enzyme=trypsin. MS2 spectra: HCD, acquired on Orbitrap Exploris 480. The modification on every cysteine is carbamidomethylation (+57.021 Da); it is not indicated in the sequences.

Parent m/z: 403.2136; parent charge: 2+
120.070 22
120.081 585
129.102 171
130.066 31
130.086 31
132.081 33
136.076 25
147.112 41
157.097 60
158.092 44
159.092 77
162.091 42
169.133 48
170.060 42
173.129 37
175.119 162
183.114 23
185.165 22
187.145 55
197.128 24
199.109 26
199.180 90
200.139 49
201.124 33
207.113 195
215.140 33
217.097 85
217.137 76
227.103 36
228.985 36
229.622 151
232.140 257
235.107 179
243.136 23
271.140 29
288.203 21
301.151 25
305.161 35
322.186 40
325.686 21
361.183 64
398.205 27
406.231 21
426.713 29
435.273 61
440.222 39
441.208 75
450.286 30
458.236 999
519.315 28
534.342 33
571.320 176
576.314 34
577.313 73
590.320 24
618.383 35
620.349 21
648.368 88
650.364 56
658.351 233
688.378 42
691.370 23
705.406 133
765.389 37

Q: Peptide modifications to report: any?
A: No modification to report.

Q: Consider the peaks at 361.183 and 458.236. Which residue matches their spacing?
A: Spacing 97.053 -> proline (P), residue mass 97.053.

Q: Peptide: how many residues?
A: Its length is 7 residues.

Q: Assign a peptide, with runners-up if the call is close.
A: FSIPEGR (prob. 0.99)

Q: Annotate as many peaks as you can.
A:
175.119 y1
232.140 y2
361.183 y3
458.236 y4
229.622 y4++
571.320 y5
658.351 y6
235.107 b2
158.092 y1-NH3
440.222 y4-H2O
441.208 y4-NH3
217.097 b2-H2O
207.113 a2
173.129 int SI-CO
183.114 int SI-H2O
199.109 int PE-CO
201.124 int SI
227.103 int PE
120.081 imm(F)
Apparently also in the isolation window: VGNVIFR, charge 2, m/z 402.74; its peaks: b2 157.097, b3 271.140, y2 322.186, y3 435.273, y4 534.342, y6 705.406